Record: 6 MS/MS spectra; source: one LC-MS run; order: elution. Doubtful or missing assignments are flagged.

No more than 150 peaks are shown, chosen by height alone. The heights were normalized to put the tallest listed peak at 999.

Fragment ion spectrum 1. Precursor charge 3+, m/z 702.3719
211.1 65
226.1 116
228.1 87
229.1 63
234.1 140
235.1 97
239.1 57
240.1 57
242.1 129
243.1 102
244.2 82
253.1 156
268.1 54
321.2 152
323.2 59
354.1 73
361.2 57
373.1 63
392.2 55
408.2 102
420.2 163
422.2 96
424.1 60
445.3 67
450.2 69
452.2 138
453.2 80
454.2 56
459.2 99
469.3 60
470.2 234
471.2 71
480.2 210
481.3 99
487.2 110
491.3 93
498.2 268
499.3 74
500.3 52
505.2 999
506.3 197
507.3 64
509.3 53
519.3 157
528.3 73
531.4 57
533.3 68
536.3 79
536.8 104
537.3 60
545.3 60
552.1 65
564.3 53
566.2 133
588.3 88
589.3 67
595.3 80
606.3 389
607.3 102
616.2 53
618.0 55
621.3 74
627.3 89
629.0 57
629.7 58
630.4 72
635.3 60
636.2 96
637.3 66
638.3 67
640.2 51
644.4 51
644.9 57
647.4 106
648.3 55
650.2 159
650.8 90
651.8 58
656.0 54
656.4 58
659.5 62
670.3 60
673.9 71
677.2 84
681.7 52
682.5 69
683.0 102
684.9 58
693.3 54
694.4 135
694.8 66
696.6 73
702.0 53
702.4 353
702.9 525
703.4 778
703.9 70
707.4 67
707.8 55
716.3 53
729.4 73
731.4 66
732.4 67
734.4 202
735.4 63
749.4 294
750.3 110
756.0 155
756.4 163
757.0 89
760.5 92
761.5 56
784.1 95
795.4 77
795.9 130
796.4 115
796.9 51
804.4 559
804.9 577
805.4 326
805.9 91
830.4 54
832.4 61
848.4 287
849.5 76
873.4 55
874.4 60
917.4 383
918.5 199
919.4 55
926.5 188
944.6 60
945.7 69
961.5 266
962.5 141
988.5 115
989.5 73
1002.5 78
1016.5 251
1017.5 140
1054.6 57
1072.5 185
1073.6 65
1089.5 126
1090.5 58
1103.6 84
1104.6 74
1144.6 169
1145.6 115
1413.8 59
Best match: STATHPPGPAVQLNKTPSSSK
Confidence: secure
PTMs: none
Specificity: one end was not made by the enzyme
Annotation: {"234.1": "y2", "242.1": "b3-H2O", "253.1": "y5^2", "321.2": "y3", "361.2": "b4", "408.2": "y4", "459.2": "b10^2", "470.2": "a5", "480.2": "b5-H2O", "487.2": "y5-H2O", "498.2": "b5", "499.3": "b5 M+1", "505.2": "y5", "506.3": "y5 M+1", "545.3": "y10^2", "588.3": "y6-H2O", "606.3": "y6", "607.3": "y6 M+1", "630.4": "y12^2", "707.4": "y14^2", "731.4": "b8-H2O", "734.4": "y7", "735.4": "y7 M+1", "749.4": "b8", "756.0": "y15^2", "804.4": "y16^2", "848.4": "y8", "917.4": "b10", "918.5": "b10 M+1", "961.5": "y9", "962.5": "y9 M+1", "1016.5": "b11", "1017.5": "b11 M+1", "1072.5": "y10-NH3", "1073.6": "y10-NH3 M+1", "1089.5": "y10", "1090.5": "y10 M+1", "1144.6": "b12", "1145.6": "b12 M+1", "1413.8": "y14"}

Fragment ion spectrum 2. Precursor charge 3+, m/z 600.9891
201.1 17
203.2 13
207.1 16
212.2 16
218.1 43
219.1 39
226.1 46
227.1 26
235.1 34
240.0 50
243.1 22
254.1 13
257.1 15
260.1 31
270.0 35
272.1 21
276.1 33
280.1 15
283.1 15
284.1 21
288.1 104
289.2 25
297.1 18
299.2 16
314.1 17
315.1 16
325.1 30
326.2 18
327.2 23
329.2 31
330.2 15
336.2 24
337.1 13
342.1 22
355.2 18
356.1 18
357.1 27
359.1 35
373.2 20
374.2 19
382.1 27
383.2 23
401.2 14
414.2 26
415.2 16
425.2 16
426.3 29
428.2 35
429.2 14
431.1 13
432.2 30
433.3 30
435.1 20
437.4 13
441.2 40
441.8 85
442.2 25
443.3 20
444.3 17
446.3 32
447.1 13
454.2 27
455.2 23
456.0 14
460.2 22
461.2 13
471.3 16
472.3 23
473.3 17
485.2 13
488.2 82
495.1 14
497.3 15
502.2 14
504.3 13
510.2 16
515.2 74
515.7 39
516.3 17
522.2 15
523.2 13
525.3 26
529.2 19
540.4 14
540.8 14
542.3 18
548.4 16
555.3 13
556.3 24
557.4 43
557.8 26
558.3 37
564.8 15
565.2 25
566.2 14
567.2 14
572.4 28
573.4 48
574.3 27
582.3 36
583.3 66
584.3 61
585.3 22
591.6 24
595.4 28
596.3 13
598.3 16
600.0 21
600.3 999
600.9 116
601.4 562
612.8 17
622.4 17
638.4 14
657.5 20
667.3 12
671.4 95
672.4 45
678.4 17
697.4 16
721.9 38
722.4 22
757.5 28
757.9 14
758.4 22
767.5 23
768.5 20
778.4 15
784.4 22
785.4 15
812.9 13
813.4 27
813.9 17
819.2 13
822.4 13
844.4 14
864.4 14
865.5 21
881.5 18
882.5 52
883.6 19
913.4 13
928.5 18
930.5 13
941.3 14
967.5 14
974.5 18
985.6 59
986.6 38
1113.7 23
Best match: (fo)-MQASIEKGGSLPKVEAK
Confidence: favoured
Annotation: {"218.1": "y2", "260.1": "a2", "288.1": "b2", "359.1": "b3", "437.4": "b8^2", "446.3": "y4", "557.4": "y11^2", "671.4": "y6", "672.4": "y6 M+1", "721.9": "y14^2", "757.5": "y15^2", "784.4": "y7", "928.5": "y9", "930.5": "b9", "985.6": "y10", "986.6": "y10 M+1", "1113.7": "y11"}

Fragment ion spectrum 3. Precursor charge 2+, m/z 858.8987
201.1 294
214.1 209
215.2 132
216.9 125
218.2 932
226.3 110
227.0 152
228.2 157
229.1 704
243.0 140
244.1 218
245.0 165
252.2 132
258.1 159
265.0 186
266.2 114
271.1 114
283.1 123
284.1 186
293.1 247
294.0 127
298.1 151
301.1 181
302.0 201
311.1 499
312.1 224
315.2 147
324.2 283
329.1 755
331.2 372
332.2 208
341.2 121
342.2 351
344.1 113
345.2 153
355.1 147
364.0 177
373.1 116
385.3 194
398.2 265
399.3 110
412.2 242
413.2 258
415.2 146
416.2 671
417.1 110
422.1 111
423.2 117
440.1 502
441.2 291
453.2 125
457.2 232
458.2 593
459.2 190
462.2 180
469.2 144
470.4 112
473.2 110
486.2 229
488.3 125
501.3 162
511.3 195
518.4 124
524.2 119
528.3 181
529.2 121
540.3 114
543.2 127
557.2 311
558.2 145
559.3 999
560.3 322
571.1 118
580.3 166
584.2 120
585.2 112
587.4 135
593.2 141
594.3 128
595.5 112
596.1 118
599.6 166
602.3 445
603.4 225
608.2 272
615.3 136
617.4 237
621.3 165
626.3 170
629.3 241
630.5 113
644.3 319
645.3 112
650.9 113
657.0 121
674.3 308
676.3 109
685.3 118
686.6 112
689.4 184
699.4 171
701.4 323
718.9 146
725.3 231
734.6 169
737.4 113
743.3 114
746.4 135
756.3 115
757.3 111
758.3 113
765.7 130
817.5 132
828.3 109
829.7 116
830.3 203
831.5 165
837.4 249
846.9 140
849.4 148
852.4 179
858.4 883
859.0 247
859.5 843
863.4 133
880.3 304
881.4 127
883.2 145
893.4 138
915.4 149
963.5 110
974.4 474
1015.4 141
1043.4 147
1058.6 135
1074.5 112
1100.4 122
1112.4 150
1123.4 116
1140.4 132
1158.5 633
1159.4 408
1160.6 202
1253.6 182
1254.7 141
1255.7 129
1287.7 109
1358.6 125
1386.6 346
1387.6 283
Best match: (fo)-QGDEVSVHYDPMIAK
Confidence: probable
PTMs: formylation on the N-terminus
Annotation: {"201.1": "y2-NH3", "214.1": "b2", "218.2": "y2", "301.1": "a3", "311.1": "b3-H2O", "329.1": "b3", "331.2": "y3", "440.1": "b4-H2O", "458.2": "b4", "459.2": "b4 M+1", "462.2": "y4", "540.3": "b5-NH3", "557.2": "b5", "558.2": "b5 M+1", "559.3": "y5", "560.3": "y5 M+1", "626.3": "b6-H2O", "644.3": "b6", "645.3": "b6 M+1", "674.3": "y6", "725.3": "b7-H2O", "743.3": "b7", "837.4": "y7", "863.4": "b8-NH3", "880.3": "b8", "881.4": "b8 M+1", "974.4": "y8", "1043.4": "b9", "1158.5": "b10", "1159.4": "b10 M+1", "1160.6": "y10", "1386.6": "b12", "1387.6": "b12 M+1"}

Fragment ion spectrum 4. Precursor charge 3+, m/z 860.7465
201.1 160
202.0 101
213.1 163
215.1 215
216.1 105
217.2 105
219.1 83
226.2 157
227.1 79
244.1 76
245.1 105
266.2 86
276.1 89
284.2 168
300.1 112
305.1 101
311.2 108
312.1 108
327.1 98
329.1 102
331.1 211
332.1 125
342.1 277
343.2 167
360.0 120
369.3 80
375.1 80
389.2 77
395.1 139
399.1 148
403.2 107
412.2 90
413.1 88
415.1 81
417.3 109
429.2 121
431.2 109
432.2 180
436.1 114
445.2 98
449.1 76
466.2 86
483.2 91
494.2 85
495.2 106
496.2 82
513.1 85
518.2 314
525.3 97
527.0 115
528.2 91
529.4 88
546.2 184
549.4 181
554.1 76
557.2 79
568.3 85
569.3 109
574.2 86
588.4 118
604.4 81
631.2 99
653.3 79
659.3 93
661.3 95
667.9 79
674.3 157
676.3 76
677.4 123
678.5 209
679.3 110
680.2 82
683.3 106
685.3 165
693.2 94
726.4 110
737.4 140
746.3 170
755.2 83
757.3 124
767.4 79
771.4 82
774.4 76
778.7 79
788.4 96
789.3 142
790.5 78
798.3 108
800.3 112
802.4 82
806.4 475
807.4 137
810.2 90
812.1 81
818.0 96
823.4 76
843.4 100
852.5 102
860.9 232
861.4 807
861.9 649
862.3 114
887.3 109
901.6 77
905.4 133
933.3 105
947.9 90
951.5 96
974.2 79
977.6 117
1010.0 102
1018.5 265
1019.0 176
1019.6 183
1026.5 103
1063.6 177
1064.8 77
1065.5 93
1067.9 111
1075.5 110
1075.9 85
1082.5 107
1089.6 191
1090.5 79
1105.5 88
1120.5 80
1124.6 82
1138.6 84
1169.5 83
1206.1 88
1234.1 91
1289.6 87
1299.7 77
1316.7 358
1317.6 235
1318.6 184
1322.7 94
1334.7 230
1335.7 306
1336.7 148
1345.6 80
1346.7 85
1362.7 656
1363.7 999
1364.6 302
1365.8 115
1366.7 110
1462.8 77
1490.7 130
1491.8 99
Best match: ITSENPDEGFKPS(fo)SGTVQELNFR
Confidence: uncertain
Next best: ITSENPDEGFKPSS(fo)GTVQELNFR (uncertain); ITSENPDEGFK(fo)PSSGTVQELNFR (outside chance)
Positional isomers that this scan does not fully resolve.
Annotation for the leading candidate: {"215.1": "b2", "284.2": "b3-H2O", "431.2": "b4", "549.4": "y4", "678.5": "y5", "757.3": "b7", "806.4": "y6", "807.4": "y6 M+1", "823.4": "y22^3", "905.4": "y7", "1018.5": "y18^2", "1063.6": "y9", "1075.5": "y19^2", "1090.5": "b10", "1234.1": "y22^2", "1345.6": "y12-NH3", "1362.7": "y12", "1490.7": "y13", "1491.8": "y13 M+1"}

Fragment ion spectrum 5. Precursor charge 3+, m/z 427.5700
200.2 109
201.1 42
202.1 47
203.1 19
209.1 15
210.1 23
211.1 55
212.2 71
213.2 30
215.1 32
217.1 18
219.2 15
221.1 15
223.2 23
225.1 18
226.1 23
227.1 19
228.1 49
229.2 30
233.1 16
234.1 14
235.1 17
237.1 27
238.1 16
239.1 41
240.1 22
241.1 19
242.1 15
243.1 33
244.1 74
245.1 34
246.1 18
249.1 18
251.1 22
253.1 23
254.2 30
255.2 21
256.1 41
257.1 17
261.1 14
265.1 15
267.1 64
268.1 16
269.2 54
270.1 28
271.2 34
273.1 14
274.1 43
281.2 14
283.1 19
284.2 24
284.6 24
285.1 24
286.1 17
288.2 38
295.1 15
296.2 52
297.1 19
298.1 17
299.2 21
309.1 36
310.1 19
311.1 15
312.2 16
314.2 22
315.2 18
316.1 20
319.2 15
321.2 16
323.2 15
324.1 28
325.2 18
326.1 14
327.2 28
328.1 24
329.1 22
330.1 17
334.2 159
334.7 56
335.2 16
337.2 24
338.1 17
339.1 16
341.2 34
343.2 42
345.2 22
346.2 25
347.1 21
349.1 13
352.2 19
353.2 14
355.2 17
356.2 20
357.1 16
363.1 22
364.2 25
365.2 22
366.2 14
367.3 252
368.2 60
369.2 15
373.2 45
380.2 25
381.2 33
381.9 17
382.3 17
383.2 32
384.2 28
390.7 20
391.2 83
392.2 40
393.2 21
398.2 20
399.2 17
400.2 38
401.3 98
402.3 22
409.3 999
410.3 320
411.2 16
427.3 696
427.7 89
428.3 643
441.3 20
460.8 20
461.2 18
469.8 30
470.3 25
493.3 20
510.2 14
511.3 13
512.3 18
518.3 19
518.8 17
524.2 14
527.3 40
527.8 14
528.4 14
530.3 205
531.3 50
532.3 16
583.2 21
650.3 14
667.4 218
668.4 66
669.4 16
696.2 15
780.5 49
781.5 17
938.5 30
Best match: NLN(deam)GTLHELLR
Confidence: probable
PTMs: deamidation on N3
Annotation: {"200.2": "a2", "210.1": "b2-H2O", "228.1": "b2", "288.2": "y2", "334.2": "y5^2", "343.2": "b3", "367.3": "b7-H2O^2", "391.2": "y6^2", "400.2": "b4", "401.3": "y3", "402.3": "y3 M+1", "527.3": "y9^2", "530.3": "y4", "531.3": "y4 M+1", "667.4": "y5", "668.4": "y5 M+1", "780.5": "y6", "781.5": "y6 M+1", "938.5": "y8"}

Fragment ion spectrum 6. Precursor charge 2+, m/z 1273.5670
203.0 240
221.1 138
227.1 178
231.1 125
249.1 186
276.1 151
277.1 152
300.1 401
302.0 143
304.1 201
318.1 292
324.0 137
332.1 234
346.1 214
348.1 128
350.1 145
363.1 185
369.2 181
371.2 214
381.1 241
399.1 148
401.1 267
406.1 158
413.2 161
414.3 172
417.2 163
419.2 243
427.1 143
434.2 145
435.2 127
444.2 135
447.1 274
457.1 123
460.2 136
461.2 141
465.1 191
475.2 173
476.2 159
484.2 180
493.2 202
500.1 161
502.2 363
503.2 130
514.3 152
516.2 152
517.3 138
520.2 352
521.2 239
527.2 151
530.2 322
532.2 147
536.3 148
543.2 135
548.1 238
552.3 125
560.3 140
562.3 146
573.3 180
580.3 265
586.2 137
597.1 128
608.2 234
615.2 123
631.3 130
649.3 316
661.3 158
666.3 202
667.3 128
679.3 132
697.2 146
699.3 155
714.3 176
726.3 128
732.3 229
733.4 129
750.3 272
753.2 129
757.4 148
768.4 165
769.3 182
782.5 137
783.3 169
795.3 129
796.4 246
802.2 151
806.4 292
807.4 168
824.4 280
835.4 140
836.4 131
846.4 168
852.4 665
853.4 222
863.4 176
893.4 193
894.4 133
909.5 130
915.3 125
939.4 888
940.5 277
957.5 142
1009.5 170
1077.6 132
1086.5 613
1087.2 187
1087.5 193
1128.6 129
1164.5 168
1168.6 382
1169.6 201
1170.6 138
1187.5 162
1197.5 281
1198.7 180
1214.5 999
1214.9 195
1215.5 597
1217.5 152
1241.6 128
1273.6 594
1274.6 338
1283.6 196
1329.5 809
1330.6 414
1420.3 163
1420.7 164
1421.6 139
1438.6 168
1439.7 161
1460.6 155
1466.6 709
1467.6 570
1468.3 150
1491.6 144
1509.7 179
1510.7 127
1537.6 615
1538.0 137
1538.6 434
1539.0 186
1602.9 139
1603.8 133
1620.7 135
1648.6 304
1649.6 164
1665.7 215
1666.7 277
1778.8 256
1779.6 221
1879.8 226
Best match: AMTDTFTLQAHDQFS(fo)PFSSSSGR
Confidence: uncertain
Next best: AMTDTFTLQAHDQFSPFS(fo)SSSGR (outside chance); AMTDTFTLQAHDQFSPFSS(fo)SSGR (outside chance)
Positional isomers that this scan does not fully resolve.
Annotation for the leading candidate: {"203.0": "b2", "276.1": "a3", "304.1": "b3", "401.1": "b4-H2O", "406.1": "y4", "419.2": "b4", "493.2": "y5", "502.2": "b5-H2O", "503.2": "b5-H2O M+1", "520.2": "b5", "562.3": "y6-H2O", "580.3": "y6", "649.3": "b6-H2O", "750.3": "b7-H2O", "768.4": "b7", "769.3": "y14^2", "806.4": "y8-H2O", "824.4": "y8", "863.4": "b8-H2O", "939.4": "y9", "940.5": "y9 M+1", "1009.5": "b9", "1086.5": "y10", "1197.5": "y11-NH3", "1198.7": "y11-NH3 M+1", "1214.5": "y11", "1217.5": "b11", "1329.5": "y12", "1330.6": "y12 M+1", "1460.6": "b13", "1466.6": "y13", "1467.6": "y13 M+1", "1537.6": "y14", "1648.6": "y15-NH3", "1649.6": "y15-NH3 M+1", "1665.7": "y15", "1666.7": "y15 M+1", "1778.8": "y16", "1779.6": "y16 M+1", "1879.8": "y17"}

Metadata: The biological source of the sample is Homo sapiens. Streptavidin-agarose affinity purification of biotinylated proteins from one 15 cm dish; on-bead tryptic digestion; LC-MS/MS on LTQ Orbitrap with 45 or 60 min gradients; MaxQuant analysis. Sample details: strain: HEK293A; material: cells; genotype: co-transfected NTD-RRP1B and CTD-PP1g split TurboID; treatment: biotin labeling; time: 4 h biotin labeling; extract: streptavidin affinity purification, on-bead digestion. Digestion enzyme: trypsin. Fragmentation was carried out by HCD, with LTQ Orbitrap as the instrument. Fragment masses are of low resolution, good to about 0.5 m/z.